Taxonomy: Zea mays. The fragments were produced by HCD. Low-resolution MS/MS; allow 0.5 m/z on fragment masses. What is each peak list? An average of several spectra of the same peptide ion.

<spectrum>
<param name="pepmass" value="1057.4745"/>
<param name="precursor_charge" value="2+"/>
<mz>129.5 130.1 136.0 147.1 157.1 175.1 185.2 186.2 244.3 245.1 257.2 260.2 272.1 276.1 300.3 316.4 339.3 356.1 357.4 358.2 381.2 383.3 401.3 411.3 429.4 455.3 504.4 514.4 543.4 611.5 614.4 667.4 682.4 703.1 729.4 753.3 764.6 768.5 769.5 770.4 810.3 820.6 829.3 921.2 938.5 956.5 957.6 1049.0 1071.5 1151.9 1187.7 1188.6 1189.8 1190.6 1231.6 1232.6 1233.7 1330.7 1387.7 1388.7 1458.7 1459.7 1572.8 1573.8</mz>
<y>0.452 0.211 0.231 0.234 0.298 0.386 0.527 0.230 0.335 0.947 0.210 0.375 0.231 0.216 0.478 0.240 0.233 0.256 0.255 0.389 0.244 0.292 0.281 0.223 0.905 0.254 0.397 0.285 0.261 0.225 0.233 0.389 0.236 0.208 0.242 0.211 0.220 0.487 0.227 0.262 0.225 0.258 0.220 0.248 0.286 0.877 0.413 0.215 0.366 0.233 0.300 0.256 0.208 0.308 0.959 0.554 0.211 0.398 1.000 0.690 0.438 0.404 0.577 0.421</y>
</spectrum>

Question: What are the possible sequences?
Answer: ALDEINAGVC(+57.02)DGMTYDEIK
Confidence: confident
Lower-ranked matches: none in contention

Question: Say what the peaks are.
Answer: 130.1 (y1-NH3); 147.1 (y1); 185.2 (b2); 260.2 (y2); 272.1 (a3); 300.3 (b3); 401.3 (a4); 411.3 (b4-H2O); 429.4 (b4); 504.4 (y4); 514.4 (a5); 667.4 (y5); 768.5 (y6); 769.5 (y6 13C); 938.5 (y8-H2O); 956.5 (y8); 957.6 (y8 13C); 1071.5 (y9); 1231.6 (y10); 1232.6 (y10 13C); 1330.7 (y11); 1387.7 (y12); 1388.7 (y12 13C); 1458.7 (y13); 1459.7 (y13 13C); 1572.8 (y14); 1573.8 (y14 13C)

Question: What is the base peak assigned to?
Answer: The peak at m/z 1387.7 comes from y12, that is, the last 12 residues (GVCDGMTYDEIK), charge 1+.

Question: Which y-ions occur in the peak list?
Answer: y1, y2, y4, y5, y6, y8, y9, y10, y11, y12, y13 and y14.

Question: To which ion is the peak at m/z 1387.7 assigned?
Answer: m/z 1387.7 = y12; the last 12 residues (GVCDGMTYDEIK), charge 1+.